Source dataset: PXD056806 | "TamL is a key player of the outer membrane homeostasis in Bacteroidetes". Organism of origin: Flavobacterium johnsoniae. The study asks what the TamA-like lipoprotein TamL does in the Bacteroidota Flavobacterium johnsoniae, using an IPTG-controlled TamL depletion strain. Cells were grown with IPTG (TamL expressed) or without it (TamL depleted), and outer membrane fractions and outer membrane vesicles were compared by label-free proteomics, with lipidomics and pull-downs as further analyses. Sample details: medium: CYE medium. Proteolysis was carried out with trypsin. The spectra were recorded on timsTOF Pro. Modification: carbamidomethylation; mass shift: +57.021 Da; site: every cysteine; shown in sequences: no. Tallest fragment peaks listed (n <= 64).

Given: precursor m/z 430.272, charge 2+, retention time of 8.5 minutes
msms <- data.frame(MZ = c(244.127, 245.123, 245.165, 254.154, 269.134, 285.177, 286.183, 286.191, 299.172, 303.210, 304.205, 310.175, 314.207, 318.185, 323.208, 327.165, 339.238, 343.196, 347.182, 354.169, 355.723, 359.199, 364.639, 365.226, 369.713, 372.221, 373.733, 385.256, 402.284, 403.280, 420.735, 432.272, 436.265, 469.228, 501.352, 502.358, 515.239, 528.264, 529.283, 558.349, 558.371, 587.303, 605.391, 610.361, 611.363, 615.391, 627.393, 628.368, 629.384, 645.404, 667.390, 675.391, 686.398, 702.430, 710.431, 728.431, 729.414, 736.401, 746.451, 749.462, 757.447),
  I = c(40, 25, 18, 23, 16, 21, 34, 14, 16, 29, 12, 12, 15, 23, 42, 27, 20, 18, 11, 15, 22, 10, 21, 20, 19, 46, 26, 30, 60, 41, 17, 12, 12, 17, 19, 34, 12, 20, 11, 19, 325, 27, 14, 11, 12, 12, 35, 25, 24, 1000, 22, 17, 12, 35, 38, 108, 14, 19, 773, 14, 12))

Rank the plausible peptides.
1) ITSGVVKR: 0.99

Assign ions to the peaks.
303.210 = y2, 402.284 = y3, 501.352 = y4, 558.371 = y5, 645.404 = y6, 323.208 = y6++, 746.451 = y7, 373.733 = y7++, 359.199 = b4, 286.191 = y2-NH3, 385.256 = y3-NH3, 627.393 = y6-H2O, 628.368 = y6-NH3, 728.431 = y7-H2O, 729.414 = y7-NH3, 244.127 = int SGV, 343.196 = int SGVV